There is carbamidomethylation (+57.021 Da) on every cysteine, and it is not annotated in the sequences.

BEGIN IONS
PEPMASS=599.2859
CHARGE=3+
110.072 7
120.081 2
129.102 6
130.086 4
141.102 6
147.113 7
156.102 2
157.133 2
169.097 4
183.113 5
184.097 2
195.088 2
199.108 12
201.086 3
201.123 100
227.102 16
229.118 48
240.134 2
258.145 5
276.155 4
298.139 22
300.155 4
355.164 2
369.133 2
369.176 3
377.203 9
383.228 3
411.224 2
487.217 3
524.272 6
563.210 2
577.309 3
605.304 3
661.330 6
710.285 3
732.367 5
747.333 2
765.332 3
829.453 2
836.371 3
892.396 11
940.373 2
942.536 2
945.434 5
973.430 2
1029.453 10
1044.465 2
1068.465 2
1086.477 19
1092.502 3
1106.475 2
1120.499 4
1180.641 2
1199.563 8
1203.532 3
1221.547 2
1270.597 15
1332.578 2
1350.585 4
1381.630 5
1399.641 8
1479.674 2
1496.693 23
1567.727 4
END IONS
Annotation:
* 110.07 = imm(H)
* 120.08 = imm(F)
* 129.10 = y1-H2O
* 130.09 = y1-NH3
* 141.10 = AP-CO internal
* 147.11 = y1
* 169.10 = AP internal
* 195.09 = GH internal
* 199.11 = PE-CO internal
* 201.09 = EA internal
* 201.12 = a2
* 227.10 = PE internal
* 229.12 = b2
* 258.15 = y2-H2O
* 276.16 = y2
* 298.14 = APE internal
* 300.16 = b3
* 369.13 = HCA internal
* 369.18 = APEA internal
* 377.20 = y3
* 411.22 = LAPE internal
* 524.27 = y4
* 605.30 = PEALGH internal
* 661.33 = y5
* 732.37 = y6
* 892.40 = y7
* 1029.45 = y8
* 1068.47 = y9-H2O
* 1086.48 = y9
* 1199.56 = y10
* 1270.60 = y11
* 1381.63 = y12-H2O
* 1399.64 = y12
* 1479.67 = y13-NH3
* 1496.69 = y13
* 1567.73 = y14
Best hit: DLAPEALGHCAHFTEK (confidence 99%)
PTMs: only the fixed ones; Error: -0.0 ppm; Explained intensity: 85%; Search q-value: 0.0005; Order taken from the database: D1-L2

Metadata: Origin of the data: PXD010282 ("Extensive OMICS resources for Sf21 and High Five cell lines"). The study's record names Spodoptera frugiperda and Trichoplusia ni. Recorded for this sample: strain: Sf21; material: cells; extract: tryptic peptides, high pH reversed-phase prefractionated; method: MaxQuant Andromeda peak list, HCD FTMS. Digest: trypsin. Peaks come from MaxQuant's processed lists, in which most multiply charged fragments are given as 1+.